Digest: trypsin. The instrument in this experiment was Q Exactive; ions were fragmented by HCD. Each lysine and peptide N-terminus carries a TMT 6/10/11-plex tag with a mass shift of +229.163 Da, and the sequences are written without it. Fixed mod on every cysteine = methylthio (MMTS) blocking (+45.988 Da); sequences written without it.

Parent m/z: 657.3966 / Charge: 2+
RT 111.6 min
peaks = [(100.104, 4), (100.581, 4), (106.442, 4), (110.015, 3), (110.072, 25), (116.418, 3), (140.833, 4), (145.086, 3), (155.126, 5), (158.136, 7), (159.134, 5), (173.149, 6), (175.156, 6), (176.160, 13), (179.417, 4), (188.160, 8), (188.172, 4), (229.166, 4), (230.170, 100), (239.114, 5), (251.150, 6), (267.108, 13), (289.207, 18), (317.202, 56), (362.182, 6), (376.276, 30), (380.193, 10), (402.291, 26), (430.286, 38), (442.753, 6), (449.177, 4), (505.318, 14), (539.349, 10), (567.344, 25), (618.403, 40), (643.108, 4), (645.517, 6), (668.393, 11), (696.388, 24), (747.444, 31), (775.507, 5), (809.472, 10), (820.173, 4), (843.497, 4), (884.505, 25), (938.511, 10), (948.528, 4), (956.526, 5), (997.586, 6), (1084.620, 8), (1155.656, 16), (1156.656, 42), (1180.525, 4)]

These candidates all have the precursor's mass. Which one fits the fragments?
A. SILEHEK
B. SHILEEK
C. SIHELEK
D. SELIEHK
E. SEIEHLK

Answer: C
Matching b and y ions: 9 for A, 8 for B, 13 for C, 4 for D and 4 for E.

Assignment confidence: secure
Ions assigned: 376.276 y1 +K, 505.318 y2 +E, 618.403 y3 +L, 747.444 y4 +E, 884.505 y5 +H, 442.753 y5(2+), 997.586 y6 +I, 317.202 b1 +S, 430.286 b2 +I, 567.344 b3 +H, 696.388 b4 +E, 809.472 b5 +L, 938.511 b6 +E, 289.207 a1, 402.291 a2, 539.349 a3, 668.393 a4, 239.114 int. HE-28, 251.150 int. IH, 267.108 int. HE, 362.182 int. IHE-18, 380.193 int. IHE, 110.072 imm(H), 230.170 intact tag